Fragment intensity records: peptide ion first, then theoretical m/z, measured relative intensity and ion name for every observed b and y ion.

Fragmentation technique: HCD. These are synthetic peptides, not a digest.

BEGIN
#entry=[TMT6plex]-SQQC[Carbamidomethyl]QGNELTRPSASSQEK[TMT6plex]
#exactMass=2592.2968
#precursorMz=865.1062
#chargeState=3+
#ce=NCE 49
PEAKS
317.202 | 100 (b1)
376.276 | 51 (y1)
445.261 | 81 (b2)
505.318 | 22 (y2)
573.319 | 68 (b3)
633.377 | 8 (y3)
720.409 | 14 (y4)
733.350 | 30 (b4)
807.441 | 12 (y5)
861.409 | 22 (b5)
878.478 | 6 (y6)
918.430 | 19 (b6)
965.510 | 7 (y7)
1032.473 | 21 (b7)
1062.563 | 19 (y8)
1161.516 | 15 (b8)
1375.647 | 4 (b10)
END

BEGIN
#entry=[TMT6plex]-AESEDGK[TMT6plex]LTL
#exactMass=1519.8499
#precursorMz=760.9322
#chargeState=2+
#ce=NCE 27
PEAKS
301.207 | 28 (b1)
430.250 | 42 (b2)
517.282 | 8 (b3)
588.319 | 48 (b7(2+))
644.861 | 100 (b8(2+))
646.325 | 19 (b4)
695.385 | 88 (b9(2+))
703.492 | 4 (y4)
875.540 | 14 (y6)
1004.583 | 4 (y7)
1091.615 | 17 (y8)
1220.657 | 12 (y9)
END

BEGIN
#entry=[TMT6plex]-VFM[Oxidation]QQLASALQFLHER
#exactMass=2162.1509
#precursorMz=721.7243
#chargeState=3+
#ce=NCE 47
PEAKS
175.119 | 29 (y1)
221.114 | 2 (y3(2+))
304.162 | 10 (y2)
329.239 | 44 (b1)
441.220 | 14 (y3)
476.307 | 100 (b2)
554.305 | 11 (y4)
623.342 | 47 (b3)
701.373 | 15 (y5)
751.401 | 18 (b4)
829.432 | 12 (y6)
879.460 | 16 (b5)
942.516 | 9 (y7)
992.544 | 2 (b6)
1013.553 | 5 (y8)
1100.585 | 11 (y9)
1171.622 | 11 (y10)
1284.706 | 3 (y11)
END

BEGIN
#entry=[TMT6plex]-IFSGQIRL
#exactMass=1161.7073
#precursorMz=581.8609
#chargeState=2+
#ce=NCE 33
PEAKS
132.102 | 6 (y1)
288.203 | 6 (y2)
343.254 | 74 (b1)
401.287 | 5 (y3)
490.323 | 22 (b2)
516.314 | 100 (b7(2+))
529.346 | 2 (y4)
577.355 | 25 (b3)
586.367 | 6 (y5)
634.376 | 18 (b4)
673.399 | 21 (y6)
762.435 | 69 (b5)
820.468 | 81 (y7)
875.519 | 22 (b6)
END

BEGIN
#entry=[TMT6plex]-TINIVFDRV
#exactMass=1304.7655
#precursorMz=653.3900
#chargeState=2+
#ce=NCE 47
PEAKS
118.086 | 1 (y1)
274.187 | 53 (y2)
331.218 | 43 (b1)
389.214 | 4 (y3)
444.302 | 28 (b2)
536.283 | 10 (y4)
558.345 | 100 (b3)
594.851 | 1 (b8(2+))
635.351 | 4 (y5)
671.429 | 33 (b4)
748.435 | 2 (y6)
770.497 | 8 (b5)
862.478 | 2 (y7)
975.562 | 2 (y8)
1032.593 | 3 (b7)
END

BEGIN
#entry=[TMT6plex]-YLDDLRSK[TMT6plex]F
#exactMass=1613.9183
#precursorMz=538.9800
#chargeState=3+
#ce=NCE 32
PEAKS
393.234 | 2 (b1)
440.284 | 100 (y5(2+))
497.798 | 8 (y6(2+))
503.282 | 1 (b6(2+))
506.318 | 1 (b2)
523.344 | 2 (y2)
610.376 | 4 (y3)
611.853 | 1 (y8(2+))
621.345 | 7 (b3)
736.371 | 41 (b4)
END

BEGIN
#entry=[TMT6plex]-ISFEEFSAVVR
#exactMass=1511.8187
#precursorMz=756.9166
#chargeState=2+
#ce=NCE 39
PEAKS
175.119 | 100 (y1)
274.187 | 12 (y2)
343.254 | 62 (b1)
373.256 | 6 (y3)
430.286 | 27 (b2)
444.293 | 8 (y4)
531.325 | 8 (y5)
577.355 | 15 (b3)
678.393 | 31 (y6)
706.397 | 29 (b4)
807.436 | 25 (y7)
835.440 | 46 (b5)
936.479 | 8 (y8)
982.508 | 10 (b6)
1069.540 | 15 (b7)
1083.547 | 12 (y9)
1140.578 | 21 (b8)
1170.579 | 54 (y10)
1239.646 | 10 (b9)
1338.714 | 10 (b10)
END

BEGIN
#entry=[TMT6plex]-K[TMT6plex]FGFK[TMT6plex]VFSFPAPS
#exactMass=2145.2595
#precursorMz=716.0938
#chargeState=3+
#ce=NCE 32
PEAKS
203.103 | 100 (y2)
274.140 | 2 (y3)
367.752 | 1 (b2(2+))
371.193 | 9 (y4)
518.261 | 2 (y5)
697.960 | 8 (b6(2+))
706.892 | 4 (y11(2+))
771.494 | 13 (b7(2+))
815.010 | 28 (b8(2+))
888.544 | 60 (b9(2+))
937.071 | 10 (b10(2+))
972.589 | 68 (b11(2+))
END

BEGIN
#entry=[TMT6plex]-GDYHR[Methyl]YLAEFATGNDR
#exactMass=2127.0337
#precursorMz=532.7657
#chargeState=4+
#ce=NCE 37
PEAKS
175.119 | 21 (y1)
231.109 | 2 (y4(2+))
281.633 | 5 (y5(2+))
290.146 | 3 (y2)
291.491 | 2 (b5(3+))
345.845 | 4 (b6(3+))
383.540 | 6 (b7(3+))
402.219 | 19 (b2)
404.189 | 9 (y3)
407.219 | 6 (b8(3+))
436.732 | 6 (b5(2+))
450.233 | 7 (b9(3+))
461.210 | 44 (y4)
499.256 | 1 (b10(3+))
518.264 | 7 (b6(2+))
562.258 | 53 (y5)
565.282 | 2 (b3)
574.806 | 19 (b7(2+))
610.325 | 29 (b8(2+))
633.295 | 20 (y6)
674.846 | 100 (b9(2+))
702.341 | 1 (b4)
748.380 | 19 (b10(2+))
780.363 | 3 (y7)
783.899 | 4 (b11(2+))
END

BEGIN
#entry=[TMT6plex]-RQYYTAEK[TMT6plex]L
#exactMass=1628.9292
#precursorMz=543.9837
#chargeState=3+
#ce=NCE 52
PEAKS
132.102 | 8 (y1)
193.639 | 41 (b1(2+))
257.669 | 39 (b2(2+))
339.200 | 20 (b3(2+))
386.271 | 100 (b1)
420.732 | 18 (b4(2+))
471.256 | 18 (b5(2+))
489.360 | 47 (y2)
506.774 | 6 (b6(2+))
514.330 | 8 (b2)
618.402 | 22 (y3)
677.393 | 22 (b3)
689.440 | 20 (y4)
790.487 | 8 (y5)
840.457 | 8 (b4)
941.504 | 8 (b5)
1141.584 | 4 (b7)
END

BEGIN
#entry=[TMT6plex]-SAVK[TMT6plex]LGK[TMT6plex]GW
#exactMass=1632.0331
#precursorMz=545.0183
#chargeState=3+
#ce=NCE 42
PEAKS
205.097 | 17 (y1)
317.202 | 51 (b1)
388.239 | 84 (b2)
422.786 | 37 (b4(2+))
479.328 | 16 (b5(2+))
487.308 | 73 (b3)
507.839 | 14 (b6(2+))
573.874 | 21 (y6(2+))
619.377 | 26 (y3)
623.408 | 23 (y7(2+))
658.926 | 24 (y8(2+))
676.398 | 100 (y4)
789.482 | 68 (y5)
844.566 | 9 (b4)
957.650 | 6 (b5)
1014.671 | 4 (b6)
1146.740 | 6 (y6)
END

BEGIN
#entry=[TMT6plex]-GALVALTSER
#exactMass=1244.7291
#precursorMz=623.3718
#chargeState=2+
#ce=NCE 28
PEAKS
175.119 | 100 (y1)
287.192 | 16 (b1)
304.162 | 6 (y2)
358.229 | 28 (b2)
391.194 | 6 (y3)
471.313 | 24 (b3)
492.241 | 7 (y4)
570.381 | 35 (b4)
605.325 | 7 (y5)
641.418 | 36 (b5)
676.362 | 18 (y6)
754.502 | 23 (b6)
775.431 | 14 (y7)
855.550 | 15 (b7)
888.515 | 10 (y8)
942.582 | 4 (b8)
959.552 | 5 (y9)
1071.625 | 23 (b9)
END

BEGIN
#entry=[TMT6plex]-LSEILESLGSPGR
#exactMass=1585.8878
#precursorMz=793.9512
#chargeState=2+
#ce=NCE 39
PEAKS
175.119 | 49 (y1)
232.140 | 2 (y2)
329.193 | 43 (y3)
343.254 | 88 (b1)
416.225 | 16 (y4)
430.286 | 35 (b2)
473.247 | 26 (y5)
559.329 | 100 (b3)
586.331 | 15 (y6)
672.413 | 77 (b4)
673.363 | 73 (y7)
785.497 | 56 (b5)
802.405 | 26 (y8)
914.540 | 58 (b6)
915.489 | 48 (y9)
1001.572 | 40 (b7)
1028.573 | 35 (y10)
1114.656 | 10 (b8)
1157.616 | 20 (y11)
1171.677 | 21 (b9)
1244.648 | 80 (y12)
1258.709 | 20 (b10)
1412.783 | 16 (b12)
END

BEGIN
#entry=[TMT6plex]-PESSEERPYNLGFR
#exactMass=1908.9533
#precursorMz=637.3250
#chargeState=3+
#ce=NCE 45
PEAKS
175.119 | 100 (y1)
322.187 | 7 (y2)
379.209 | 22 (y3)
433.730 | 2 (y7(2+))
456.266 | 38 (b2)
492.293 | 17 (y4)
511.780 | 11 (y8(2+))
522.762 | 7 (b7(2+))
543.298 | 31 (b3)
576.301 | 12 (y9(2+))
606.336 | 26 (y5)
630.330 | 31 (b4)
652.820 | 7 (b9(2+))
709.841 | 24 (b10(2+))
727.855 | 8 (y12(2+))
759.372 | 44 (b5)
766.383 | 3 (b11(2+))
769.399 | 26 (y6)
794.894 | 4 (b12(2+))
866.452 | 91 (y7)
868.428 | 11 (b13(2+))
888.415 | 19 (b6)
END